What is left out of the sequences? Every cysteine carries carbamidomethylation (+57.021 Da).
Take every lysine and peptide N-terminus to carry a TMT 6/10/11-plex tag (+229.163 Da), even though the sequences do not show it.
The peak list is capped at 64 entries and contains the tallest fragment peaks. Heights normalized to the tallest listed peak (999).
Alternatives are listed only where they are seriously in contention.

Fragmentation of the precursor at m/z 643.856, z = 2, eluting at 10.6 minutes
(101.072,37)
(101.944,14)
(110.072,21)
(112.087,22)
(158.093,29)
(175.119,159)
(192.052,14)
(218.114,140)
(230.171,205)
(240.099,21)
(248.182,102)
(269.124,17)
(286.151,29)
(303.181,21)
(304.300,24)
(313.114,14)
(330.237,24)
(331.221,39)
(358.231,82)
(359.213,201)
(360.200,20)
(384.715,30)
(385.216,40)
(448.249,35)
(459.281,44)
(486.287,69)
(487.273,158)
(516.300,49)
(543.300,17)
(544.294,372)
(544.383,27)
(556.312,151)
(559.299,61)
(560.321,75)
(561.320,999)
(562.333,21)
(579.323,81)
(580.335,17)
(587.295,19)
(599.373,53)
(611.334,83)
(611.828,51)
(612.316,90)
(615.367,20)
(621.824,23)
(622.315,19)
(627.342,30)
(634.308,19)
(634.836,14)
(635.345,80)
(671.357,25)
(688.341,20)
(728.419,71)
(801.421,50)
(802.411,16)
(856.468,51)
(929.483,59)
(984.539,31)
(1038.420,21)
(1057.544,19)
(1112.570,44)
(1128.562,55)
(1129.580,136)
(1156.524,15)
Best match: QQLEQQQR, 99%
Modified residues: only the fixed ones
Calculated monoisotopic mass: 1285.6942 Da
Intensity explained: 26%
Cleavages seen: 7 of 7
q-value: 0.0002
Residues whose order the peaks leave open: none
Ion assignments: Q immonium at 101.072, R-NH3 immonium at 112.087, y1-NH3 at 158.093, y1 at 175.119, cleaved tag at 230.171, y2-NH3 at 286.151, y2 at 303.181, a1 at 330.237, b1 at 358.231, b2 at 486.287, y4 at 559.299, b3 at 599.373, precursor-NH3^2 at 635.345, y5 at 688.341, b4 at 728.419, y6 at 801.421, b5 at 856.468, y7 at 929.483, b6 at 984.539, b7 at 1112.570

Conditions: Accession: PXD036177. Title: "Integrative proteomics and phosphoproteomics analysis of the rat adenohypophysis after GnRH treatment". Sample: Rattus norvegicus. Conditions of this sample: material: adenohypophysis; multiplexed conditions: negative control and GnRH (gonadorelin) treated. The proteins had been digested by trypsin. Which instrument and fragmentation? Q Exactive HF and HCD.